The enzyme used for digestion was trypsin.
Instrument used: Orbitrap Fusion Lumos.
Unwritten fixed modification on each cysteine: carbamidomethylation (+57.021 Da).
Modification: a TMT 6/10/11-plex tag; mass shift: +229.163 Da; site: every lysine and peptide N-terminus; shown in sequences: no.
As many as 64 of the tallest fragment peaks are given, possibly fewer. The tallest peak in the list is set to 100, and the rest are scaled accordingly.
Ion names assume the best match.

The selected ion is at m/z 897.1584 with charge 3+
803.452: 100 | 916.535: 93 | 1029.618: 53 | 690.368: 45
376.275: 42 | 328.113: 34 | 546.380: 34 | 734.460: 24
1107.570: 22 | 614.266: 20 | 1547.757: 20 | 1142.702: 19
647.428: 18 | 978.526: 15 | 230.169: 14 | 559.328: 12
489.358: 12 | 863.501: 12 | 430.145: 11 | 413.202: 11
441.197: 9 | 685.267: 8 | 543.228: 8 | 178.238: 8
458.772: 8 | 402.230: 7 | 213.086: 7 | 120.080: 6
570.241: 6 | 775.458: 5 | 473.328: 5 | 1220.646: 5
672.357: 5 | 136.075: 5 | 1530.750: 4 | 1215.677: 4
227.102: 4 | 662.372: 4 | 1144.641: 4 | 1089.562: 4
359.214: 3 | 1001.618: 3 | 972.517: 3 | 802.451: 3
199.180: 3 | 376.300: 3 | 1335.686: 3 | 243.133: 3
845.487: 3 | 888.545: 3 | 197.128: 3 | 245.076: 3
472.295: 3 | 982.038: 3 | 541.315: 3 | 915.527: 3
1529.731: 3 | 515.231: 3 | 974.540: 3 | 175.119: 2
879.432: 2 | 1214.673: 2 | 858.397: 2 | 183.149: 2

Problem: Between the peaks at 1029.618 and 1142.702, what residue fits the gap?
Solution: For a gap of 113.084, the match is leucine or isoleucine (L/I), with residue mass 113.084.

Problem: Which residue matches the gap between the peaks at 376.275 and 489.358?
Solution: The step is 113.083; leucine or isoleucine (L/I) has residue mass 113.084 and matches it.

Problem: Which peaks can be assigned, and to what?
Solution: [(376.275, "y1+"), (489.358, "y2+"), (546.380, "y3+"), (647.428, "y4+"), (734.460, "y5+"), (863.501, "y6+"), (978.526, "y7+"), (1107.570, "y8+"), (1220.646, "y9+"), (1335.686, "y10+"), (1547.757, "y12+"), (359.214, "b1+"), (472.295, "b2+"), (559.328, "b3+"), (690.368, "b4+"), (803.452, "b5+"), (916.535, "b6+"), (1029.618, "b7+"), (1142.702, "b8+"), (845.487, "y6-H2O+"), (1089.562, "y8-H2O+"), (541.315, "b3-H2O+"), (672.357, "b4-H2O+"), (662.372, "a4+"), (775.458, "a5+"), (888.545, "a6+"), (1001.618, "a7+"), (213.086, "int PD"), (243.133, "int IE"), (245.076, "int ED"), (328.113, "int PDD"), (441.197, "int LPDD"), (570.241, "int PDDIE"), (685.267, "int PDDIED"), (230.169, "intact tag")]

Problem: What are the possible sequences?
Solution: ELSMIILLPDDIEDESTGLK (confidence 99%)

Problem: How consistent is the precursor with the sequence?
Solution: Theoretical m/z = 897.1589, thus error = -0.6 ppm.

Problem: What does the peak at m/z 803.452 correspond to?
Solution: Assignment for m/z 803.452: b5+, i.e. the first 5 residues (ELSMI), charge 1+.

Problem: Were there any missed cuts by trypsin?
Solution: No.